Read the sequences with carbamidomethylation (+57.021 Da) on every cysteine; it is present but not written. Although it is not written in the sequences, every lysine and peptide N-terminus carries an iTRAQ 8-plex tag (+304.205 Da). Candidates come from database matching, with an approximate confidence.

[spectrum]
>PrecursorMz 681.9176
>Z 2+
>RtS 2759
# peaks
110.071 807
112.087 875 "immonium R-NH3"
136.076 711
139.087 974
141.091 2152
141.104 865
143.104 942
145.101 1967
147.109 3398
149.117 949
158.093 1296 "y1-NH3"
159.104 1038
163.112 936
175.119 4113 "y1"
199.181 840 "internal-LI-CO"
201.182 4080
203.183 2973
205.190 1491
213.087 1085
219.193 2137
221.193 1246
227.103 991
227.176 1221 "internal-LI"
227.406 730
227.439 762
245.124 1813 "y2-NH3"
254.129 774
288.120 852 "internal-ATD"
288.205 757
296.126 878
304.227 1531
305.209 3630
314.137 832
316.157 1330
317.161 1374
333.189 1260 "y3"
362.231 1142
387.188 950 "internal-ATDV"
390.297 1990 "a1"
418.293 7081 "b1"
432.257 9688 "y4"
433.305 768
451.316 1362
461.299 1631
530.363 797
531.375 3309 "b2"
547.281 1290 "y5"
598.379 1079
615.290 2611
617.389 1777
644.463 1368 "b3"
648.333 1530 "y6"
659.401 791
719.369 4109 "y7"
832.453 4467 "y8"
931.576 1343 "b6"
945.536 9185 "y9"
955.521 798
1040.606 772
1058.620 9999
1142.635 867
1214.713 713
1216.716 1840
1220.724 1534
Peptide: ILIATDVASR [fairly confident]; else ILLATDVASR [doubtful]
PTMs: only the fixed ones
Formula: C53[13C]7H107N16[15N]O18
Bond coverage: 8 of 9
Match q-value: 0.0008
Precursor neutral mass: 1361.821 Da

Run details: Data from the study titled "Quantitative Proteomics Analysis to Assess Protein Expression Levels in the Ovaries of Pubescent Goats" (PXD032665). The biological source of the sample is Capra hircus. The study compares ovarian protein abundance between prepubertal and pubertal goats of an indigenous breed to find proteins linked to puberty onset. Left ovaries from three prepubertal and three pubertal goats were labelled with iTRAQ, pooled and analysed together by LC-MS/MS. The sample: strain: Anhui white goat; material: ovary; itraq mix: prepubertal and pubertal ovaries. The proteins were cleaved with trypsin. Instrument of acquisition: Q Exactive HF.